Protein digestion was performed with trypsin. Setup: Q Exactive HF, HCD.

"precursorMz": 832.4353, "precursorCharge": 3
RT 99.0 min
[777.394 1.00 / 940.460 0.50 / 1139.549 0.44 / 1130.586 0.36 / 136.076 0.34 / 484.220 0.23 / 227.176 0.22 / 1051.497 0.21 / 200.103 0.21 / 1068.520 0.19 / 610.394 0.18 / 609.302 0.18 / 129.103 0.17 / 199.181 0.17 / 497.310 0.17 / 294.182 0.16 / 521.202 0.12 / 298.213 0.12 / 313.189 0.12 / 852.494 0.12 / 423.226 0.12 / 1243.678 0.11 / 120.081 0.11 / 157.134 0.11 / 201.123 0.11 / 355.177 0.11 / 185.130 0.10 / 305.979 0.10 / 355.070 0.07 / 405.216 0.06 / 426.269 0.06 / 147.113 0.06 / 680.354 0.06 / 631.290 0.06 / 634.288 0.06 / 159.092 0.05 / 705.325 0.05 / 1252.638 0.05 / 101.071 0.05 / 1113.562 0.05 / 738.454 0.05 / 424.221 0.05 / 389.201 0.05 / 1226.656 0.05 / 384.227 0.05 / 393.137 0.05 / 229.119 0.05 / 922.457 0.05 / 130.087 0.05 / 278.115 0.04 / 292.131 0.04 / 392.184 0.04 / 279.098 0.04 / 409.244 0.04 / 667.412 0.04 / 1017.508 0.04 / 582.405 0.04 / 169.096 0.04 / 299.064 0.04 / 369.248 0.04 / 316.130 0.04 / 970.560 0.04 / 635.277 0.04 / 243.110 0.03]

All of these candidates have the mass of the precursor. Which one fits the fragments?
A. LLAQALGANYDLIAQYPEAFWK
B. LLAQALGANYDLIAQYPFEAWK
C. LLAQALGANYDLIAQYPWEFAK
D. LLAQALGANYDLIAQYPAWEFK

D, peptide LLAQALGANYDLIAQYPAWEFK.

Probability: 99%
Peak assignments:
* 147.11 = y(1)+
* 294.18 = y(2)+
* 423.23 = y(3)+
* 609.30 = y(4)+
* 777.39 = y(6)+
* 389.20 = y(6)++
* 940.46 = y(7)+
* 1068.52 = y(8)+
* 1139.55 = y(9)+
* 1252.64 = y(10)+
* 227.18 = b(2)+
* 298.21 = b(3)+
* 426.27 = b(4)+
* 497.31 = b(5)+
* 610.39 = b(6)+
* 667.41 = b(7)+
* 738.45 = b(8)+
* 852.49 = b(9)+
* 1130.59 = b(11)+
* 1243.68 = b(12)+
* 129.10 = y(1)-H2O+
* 130.09 = y(1)-NH3+
* 405.22 = y(3)-H2O+
* 922.46 = y(7)-H2O+
* 1051.50 = y(8)-NH3+
* 409.24 = b(4)-NH3+
* 1113.56 = b(11)-NH3+
* 1226.66 = b(12)-NH3+
* 199.18 = a(2)+
* 157.13 = int. LA-CO
* 169.10 = int. PA
* 185.13 = int. LA
* 200.10 = int. AQ
* 201.12 = int. DL-CO
* 229.12 = int. DL
* 243.11 = int. GAN
* 278.12 = int. NY
* 279.10 = int. YD
* 292.13 = int. QY
* 313.19 = int. LAQ
* 316.13 = int. WE
* 355.18 = int. PAW
* 384.23 = int. LAQA
* 392.18 = int. YDL
* 484.22 = int. PAWE
* 631.29 = int. PAWEF
* 101.07 = imm Q
* 120.08 = imm F
* 136.08 = imm Y
* 159.09 = imm W